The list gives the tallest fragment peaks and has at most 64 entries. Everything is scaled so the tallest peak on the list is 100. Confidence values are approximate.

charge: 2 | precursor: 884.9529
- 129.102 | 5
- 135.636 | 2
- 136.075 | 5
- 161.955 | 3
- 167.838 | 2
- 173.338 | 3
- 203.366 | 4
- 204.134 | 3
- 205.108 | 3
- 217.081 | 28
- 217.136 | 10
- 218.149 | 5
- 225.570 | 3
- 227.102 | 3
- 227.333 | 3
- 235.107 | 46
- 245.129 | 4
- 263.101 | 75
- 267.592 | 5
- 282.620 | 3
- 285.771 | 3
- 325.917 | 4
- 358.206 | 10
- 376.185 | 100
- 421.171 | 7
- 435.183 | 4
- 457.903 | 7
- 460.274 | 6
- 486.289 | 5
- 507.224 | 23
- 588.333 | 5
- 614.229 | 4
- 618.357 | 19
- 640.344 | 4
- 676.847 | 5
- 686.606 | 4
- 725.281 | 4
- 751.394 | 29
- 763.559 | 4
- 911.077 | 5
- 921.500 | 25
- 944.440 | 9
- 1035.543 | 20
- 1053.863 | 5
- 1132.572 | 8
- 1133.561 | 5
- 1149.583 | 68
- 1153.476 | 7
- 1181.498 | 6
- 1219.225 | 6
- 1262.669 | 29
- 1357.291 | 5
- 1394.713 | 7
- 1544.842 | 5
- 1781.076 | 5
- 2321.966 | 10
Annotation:
218.149: y2
460.274: y4
588.333: y5
751.394: y6
921.500: y8
1035.543: y9
1149.583: y10
1262.669: y11
263.101: b2
376.185: b3
507.224: b4
129.102: y1-H2O
235.107: a2
217.136: internal LM-CO
245.129: internal LM
421.171: internal YQE
136.075: immonium Y
Potential peptides:
1. DFLMINNGIYQEIAK, 99%
PTMs: none
Precursor error: +2.6 ppm
Intensity explained: 67%
Bond coverage: 10 of 14
Observed mass: 1767.891 Da

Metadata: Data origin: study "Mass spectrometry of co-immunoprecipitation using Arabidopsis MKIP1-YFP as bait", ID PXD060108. Sample species: Arabidopsis thaliana. Protein cleavage by trypsin. Acquisition instrument: Q Exactive. Fragment m/z values are singly charged equivalents where a charge could be assigned, and as recorded otherwise.